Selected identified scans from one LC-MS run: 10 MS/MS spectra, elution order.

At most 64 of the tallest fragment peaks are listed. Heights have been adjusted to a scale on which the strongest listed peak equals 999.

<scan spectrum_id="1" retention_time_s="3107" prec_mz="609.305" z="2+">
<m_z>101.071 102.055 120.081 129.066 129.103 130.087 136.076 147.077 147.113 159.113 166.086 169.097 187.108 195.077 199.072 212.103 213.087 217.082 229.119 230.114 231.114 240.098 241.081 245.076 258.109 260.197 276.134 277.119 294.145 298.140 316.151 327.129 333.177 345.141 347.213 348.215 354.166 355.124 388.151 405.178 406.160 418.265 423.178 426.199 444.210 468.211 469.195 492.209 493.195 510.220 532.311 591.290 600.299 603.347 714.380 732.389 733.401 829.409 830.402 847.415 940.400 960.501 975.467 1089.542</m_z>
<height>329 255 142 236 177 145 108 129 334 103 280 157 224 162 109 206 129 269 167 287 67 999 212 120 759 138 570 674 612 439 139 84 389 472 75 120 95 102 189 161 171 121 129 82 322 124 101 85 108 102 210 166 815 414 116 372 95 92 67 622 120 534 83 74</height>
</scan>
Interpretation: QELDEANGTIK (confidence 99%)
Assignments: y1 at 147.113, y2 at 260.197, y4 at 418.265, y5 at 532.311, y6 at 603.347, y7 at 732.389, y8 at 847.415, y9 at 960.501, y10 at 1089.542, b2 at 258.109, y1-H2O at 129.103, y1-NH3 at 130.087, y7-H2O at 714.380, y8-H2O at 829.409, b2-H2O at 240.098, b2-NH3 at 241.081, b3-NH3 at 354.166, b4-H2O at 468.211, b4-NH3 at 469.195, b9-H2O at 940.400, a1 at 101.071, a2 at 230.114, p-H2O++ at 600.299, int DE-CO at 217.082, int LD at 229.119, int DE at 245.076, imm(E) at 102.055

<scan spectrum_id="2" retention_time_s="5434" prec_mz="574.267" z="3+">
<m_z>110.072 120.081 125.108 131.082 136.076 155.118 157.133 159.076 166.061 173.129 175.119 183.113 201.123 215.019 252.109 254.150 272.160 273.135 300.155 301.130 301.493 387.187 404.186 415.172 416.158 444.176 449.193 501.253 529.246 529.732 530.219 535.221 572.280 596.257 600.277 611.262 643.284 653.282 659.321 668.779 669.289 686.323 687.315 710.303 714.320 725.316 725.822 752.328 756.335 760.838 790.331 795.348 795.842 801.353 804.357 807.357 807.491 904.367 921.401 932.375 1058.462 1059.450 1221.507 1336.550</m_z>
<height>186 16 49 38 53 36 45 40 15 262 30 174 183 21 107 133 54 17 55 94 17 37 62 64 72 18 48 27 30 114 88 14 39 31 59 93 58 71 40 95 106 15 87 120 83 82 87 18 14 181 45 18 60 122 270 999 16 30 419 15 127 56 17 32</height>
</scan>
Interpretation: LSALDYHNPGGFNC(cam)R (confidence 99%)
Assignments: y1 at 175.119, y3 at 449.193, y4 at 596.257, y5 at 653.282, y6 at 710.303, y7 at 807.357, y7++ at 404.186, y8 at 921.401, y9 at 1058.462, y9++ at 529.732, y10++ at 611.262, y11 at 1336.550, y11++ at 668.779, y12++ at 725.316, y13++ at 760.838, y14++ at 804.357, b2 at 201.123, b3 at 272.160, y7-NH3 at 790.331, y8-NH3 at 904.367, y13-NH3++ at 752.328, y14-H2O++ at 795.348, y14-NH3++ at 795.842, b2-H2O at 183.113, b3-H2O at 254.150, a2 at 173.129, int SA-CO at 131.082, int SA at 159.076, int HN at 252.109, int YH-CO at 273.135, int ALD at 300.155, int YH at 301.130, int SALD at 387.187, int YHN at 415.172, int DYH at 416.158, imm(H) at 110.072, imm(F) at 120.081, imm(Y) at 136.076, y12++ 13C at 725.822

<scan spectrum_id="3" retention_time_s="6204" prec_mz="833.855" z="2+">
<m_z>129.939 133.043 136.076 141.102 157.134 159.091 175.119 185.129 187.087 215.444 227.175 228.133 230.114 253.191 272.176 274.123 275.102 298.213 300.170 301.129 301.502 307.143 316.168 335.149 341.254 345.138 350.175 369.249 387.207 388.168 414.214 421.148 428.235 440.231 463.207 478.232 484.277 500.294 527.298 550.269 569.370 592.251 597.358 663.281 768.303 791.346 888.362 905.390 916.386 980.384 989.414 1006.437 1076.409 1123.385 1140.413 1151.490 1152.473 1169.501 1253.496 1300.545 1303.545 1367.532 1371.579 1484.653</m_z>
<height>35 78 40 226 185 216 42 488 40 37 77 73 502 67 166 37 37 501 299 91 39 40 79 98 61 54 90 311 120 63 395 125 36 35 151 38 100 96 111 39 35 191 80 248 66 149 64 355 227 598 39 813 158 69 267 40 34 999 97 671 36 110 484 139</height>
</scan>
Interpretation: LWNLC(cam)PDNM(ox)EAC(cam)K (confidence 99%)
Assignments: y2 at 307.143, y6 at 768.303, y8 at 980.384, y9 at 1140.413, y10 at 1253.496, y11 at 1367.532, b2 at 300.170, b3 at 414.214, b4 at 527.298, y8-CH4SO at 916.386, y9-CH4SO at 1076.409, y9-NH3 at 1123.385, y11-CH4SO at 1303.545, a2 at 272.176, int NLC(cam) at 388.168, imm(C(cam)) at 133.043, imm(W) at 159.091

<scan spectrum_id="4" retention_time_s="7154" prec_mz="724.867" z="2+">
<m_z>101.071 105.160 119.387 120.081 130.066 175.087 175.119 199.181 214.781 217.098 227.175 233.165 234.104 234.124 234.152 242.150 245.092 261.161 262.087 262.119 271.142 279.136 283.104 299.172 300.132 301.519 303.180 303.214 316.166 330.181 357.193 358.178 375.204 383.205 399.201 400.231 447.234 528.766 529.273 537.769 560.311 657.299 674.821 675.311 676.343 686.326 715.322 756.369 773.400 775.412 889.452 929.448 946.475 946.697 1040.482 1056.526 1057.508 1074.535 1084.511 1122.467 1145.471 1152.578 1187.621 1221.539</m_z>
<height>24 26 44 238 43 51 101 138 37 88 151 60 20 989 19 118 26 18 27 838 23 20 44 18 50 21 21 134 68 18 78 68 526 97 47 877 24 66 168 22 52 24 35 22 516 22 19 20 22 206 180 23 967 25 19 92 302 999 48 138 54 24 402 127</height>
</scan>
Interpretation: NFIQGNVFEPGAR (confidence 99%)
Assignments: y1 at 175.119, y3 at 303.180, y4 at 400.231, y5 at 529.273, y6 at 676.343, y7 at 775.412, y8 at 889.452, y9 at 946.475, y10 at 1074.535, y10++ at 537.769, y11 at 1187.621, b2 at 262.119, b3 at 375.204, b7 at 773.400, y4-NH3 at 383.205, y9-NH3 at 929.448, y10-H2O at 1056.526, y10-NH3 at 1057.508, y10-H2O++ at 528.766, b2-NH3 at 245.092, b3-H2O at 357.193, b3-NH3 at 358.178, b6-NH3 at 657.299, b7-NH3 at 756.369, a2 at 234.124, int FI-CO at 233.165, int IQ at 242.150, int FI at 261.161, int GNV at 271.142, int IQG at 299.172, int QGN at 300.132, int QGNV at 399.201, imm(Q) at 101.071, imm(F) at 120.081

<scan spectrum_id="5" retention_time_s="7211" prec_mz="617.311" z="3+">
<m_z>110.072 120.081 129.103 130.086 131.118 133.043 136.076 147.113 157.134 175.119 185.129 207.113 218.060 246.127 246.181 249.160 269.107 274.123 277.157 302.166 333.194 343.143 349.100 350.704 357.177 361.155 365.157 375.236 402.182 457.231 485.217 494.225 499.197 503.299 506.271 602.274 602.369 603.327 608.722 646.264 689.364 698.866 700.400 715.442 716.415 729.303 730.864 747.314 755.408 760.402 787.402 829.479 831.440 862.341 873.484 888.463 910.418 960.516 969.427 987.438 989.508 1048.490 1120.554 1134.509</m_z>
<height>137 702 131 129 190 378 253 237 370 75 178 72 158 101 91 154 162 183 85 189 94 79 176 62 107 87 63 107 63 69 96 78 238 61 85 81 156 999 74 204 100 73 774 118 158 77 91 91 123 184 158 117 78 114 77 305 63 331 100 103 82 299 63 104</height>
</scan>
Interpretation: KEEGSAPSNSFIPSFPR (confidence 90%)
Assignments: y1 at 175.119, y4 at 506.271, y5 at 603.327, y5++ at 302.166, y6 at 716.415, b6 at 602.274, b10 at 987.438, b10++ at 494.225, b11 at 1134.509, b10-H2O at 969.427, b10-H2O++ at 485.217, imm(F) at 120.081

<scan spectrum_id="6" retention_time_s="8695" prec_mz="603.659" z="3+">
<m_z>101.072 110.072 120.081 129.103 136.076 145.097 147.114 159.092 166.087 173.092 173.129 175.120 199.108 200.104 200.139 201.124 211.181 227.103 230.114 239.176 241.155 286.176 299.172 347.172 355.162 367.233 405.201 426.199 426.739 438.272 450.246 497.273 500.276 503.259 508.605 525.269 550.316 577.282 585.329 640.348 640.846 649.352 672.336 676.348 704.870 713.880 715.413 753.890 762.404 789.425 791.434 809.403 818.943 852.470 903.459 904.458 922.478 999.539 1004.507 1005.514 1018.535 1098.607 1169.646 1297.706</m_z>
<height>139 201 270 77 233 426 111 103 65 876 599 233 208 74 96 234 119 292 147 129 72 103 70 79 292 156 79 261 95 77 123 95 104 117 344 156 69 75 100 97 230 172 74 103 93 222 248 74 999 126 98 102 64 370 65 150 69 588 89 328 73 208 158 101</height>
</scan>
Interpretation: TAIPEQAVFHINLAER (confidence 99%)
Assignments: y1 at 175.120, y6 at 715.413, y7 at 852.470, y7++ at 426.739, y8 at 999.539, y8++ at 500.276, y9 at 1098.607, y10 at 1169.646, y10++ at 585.329, y11 at 1297.706, y11++ at 649.352, y12++ at 713.880, y13++ at 762.404, y13+++ at 508.605, y14++ at 818.943, b2 at 173.092, b3 at 286.176, y11-H2O++ at 640.348, y11-NH3++ at 640.846, y12-H2O++ at 704.870, y13-NH3++ at 753.890, a2 at 145.097, int PE-CO at 199.108, int QA at 200.104, int PE at 227.103, int QAV at 299.172, int PEQ at 355.162, int PEQA at 426.199, int PEQAV at 525.269, int PEQAVF at 672.336, imm(Q) at 101.072, imm(H) at 110.072, imm(F) at 120.081

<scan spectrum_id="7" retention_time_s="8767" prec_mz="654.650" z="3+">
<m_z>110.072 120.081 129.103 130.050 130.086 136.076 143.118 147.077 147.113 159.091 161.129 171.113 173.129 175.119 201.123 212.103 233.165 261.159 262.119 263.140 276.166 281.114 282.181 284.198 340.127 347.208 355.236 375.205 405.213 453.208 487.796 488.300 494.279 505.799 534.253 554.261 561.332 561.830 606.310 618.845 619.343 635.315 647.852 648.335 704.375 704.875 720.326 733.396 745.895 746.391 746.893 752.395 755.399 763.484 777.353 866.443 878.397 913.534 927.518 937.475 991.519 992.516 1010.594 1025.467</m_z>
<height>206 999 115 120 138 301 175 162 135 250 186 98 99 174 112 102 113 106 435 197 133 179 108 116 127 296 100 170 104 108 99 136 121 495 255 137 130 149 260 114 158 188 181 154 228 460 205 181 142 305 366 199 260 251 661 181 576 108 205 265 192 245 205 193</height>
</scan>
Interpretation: SDHLTVVNAFTGWEETR (confidence 99%)
Assignments: y1 at 175.119, y2 at 276.166, y3 at 405.213, y4 at 534.253, y5 at 720.326, y6 at 777.353, y7 at 878.397, y8 at 1025.467, b3 at 340.127, b4 at 453.208, b5 at 554.261, b7 at 752.395, b8 at 866.443, b9 at 937.475, b6-H2O at 635.315, imm(H) at 110.072, imm(F) at 120.081, imm(W) at 159.091

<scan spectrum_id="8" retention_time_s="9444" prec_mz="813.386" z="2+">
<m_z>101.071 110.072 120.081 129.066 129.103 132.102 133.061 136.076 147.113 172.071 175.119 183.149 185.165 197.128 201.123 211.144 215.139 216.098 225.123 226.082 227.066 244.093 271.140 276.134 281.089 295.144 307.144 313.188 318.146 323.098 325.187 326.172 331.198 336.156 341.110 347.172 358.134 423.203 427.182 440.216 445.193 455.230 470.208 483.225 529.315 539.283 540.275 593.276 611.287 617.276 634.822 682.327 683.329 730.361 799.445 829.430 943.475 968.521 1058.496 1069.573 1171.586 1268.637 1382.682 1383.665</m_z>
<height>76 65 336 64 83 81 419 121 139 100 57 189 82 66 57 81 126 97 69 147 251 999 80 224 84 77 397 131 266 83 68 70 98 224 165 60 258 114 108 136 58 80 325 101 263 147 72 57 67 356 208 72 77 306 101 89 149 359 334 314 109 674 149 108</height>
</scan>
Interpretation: DQNPIDNVLFYC(cam)K (confidence 99%)
Assignments: y1 at 147.113, y2 at 307.144, y3 at 470.208, y4 at 617.276, y5 at 730.361, y6 at 829.430, y7 at 943.475, y8 at 1058.496, y9 at 1171.586, y10 at 1268.637, y10++ at 634.822, y11 at 1382.682, b2 at 244.093, b3 at 358.134, y1-H2O at 129.103, y11-NH3++ at 683.329, b2-H2O at 226.082, b2-NH3 at 227.066, b3-NH3 at 341.110, a2 at 216.098, int PI-CO at 183.149, int PI at 211.144, int NPI at 325.187, int PID at 326.172, int NPID at 440.216, int PIDNV at 539.283, imm(Q) at 101.071, imm(F) at 120.081, imm(Y) at 136.076

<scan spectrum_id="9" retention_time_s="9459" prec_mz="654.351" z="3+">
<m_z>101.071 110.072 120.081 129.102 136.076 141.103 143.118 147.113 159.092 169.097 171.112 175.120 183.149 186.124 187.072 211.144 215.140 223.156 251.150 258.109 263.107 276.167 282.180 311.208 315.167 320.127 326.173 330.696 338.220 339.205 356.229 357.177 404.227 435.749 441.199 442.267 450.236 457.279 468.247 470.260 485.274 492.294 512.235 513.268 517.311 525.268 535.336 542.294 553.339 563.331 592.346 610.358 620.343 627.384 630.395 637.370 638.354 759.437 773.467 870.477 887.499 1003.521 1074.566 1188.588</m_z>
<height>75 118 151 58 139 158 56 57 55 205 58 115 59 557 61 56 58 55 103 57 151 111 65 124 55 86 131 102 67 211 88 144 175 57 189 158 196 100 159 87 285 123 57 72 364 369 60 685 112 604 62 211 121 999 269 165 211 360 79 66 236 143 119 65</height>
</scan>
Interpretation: HLLQAPLDDAQEILQTR (confidence 99%)
Assignments: y1 at 175.120, y2 at 276.167, y3 at 404.227, y4 at 517.311, y5 at 630.395, y6 at 759.437, y7 at 887.499, y10 at 1188.588, b2 at 251.150, b4 at 492.294, b5 at 563.331, b6++ at 330.696, b7 at 773.467, b9 at 1003.521, b10 at 1074.566, b8-H2O at 870.477, b8-H2O++ at 435.749, a2 at 223.156, a5 at 535.336, int APL at 282.180, int PLD at 326.173, int PLDD at 441.199, int PLDDA at 512.235, imm(Q) at 101.071, imm(H) at 110.072

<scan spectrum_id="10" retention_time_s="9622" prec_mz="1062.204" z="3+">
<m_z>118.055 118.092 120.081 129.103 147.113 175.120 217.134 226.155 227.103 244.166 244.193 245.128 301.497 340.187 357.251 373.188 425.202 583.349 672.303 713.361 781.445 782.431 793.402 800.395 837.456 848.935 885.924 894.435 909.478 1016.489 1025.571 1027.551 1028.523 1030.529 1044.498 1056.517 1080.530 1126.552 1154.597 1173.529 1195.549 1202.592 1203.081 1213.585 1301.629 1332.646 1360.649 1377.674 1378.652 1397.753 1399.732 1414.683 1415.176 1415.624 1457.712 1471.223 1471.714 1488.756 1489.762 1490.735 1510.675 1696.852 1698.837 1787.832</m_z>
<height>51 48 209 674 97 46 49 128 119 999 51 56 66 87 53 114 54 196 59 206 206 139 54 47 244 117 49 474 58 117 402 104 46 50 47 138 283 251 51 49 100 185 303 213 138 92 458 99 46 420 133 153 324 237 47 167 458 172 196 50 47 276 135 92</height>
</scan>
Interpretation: RPINQIDSSDSFKPSDPFQPFPTPEIPK (confidence 99%)
Assignments: y1 at 147.113, y2 at 244.166, y3 at 357.251, y5 at 583.349, y7 at 781.445, y9 at 1025.571, y12 at 1397.753, y14++ at 800.395, y15 at 1696.852, y15++ at 848.935, b7 at 837.456, b10 at 1126.552, b11 at 1213.585, b12 at 1360.649, b13 at 1488.756, b14++ at 793.402, b16 at 1787.832, b16++ at 894.435, b18++ at 1016.489, b19++ at 1080.530, b21++ at 1202.592, b23++ at 1301.629, b25++ at 1414.683, b26++ at 1471.223, y1-H2O at 129.103, y2-H2O at 226.155, y26-NH3++ at 1457.712, b3-H2O++ at 175.120, b13-NH3 at 1471.714, b16-NH3++ at 885.924, p-NH3+++ at 1056.517, int PF-CO at 217.134, int PE at 227.103, int PF at 245.128, int PEI at 340.187, int PFQ at 373.188, int PTPE at 425.202, int PSDPFQ at 672.303, imm(F) at 120.081, b25++ 13C at 1415.176, b13 13C at 1489.762

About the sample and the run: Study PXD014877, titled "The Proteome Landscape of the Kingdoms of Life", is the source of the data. Conditions of this sample: organism: Gallus gallus; fraction: high-pH fraction 7. Protease for the digest: trypsin. Recorded with HCD fragmentation (instrument: Q Exactive).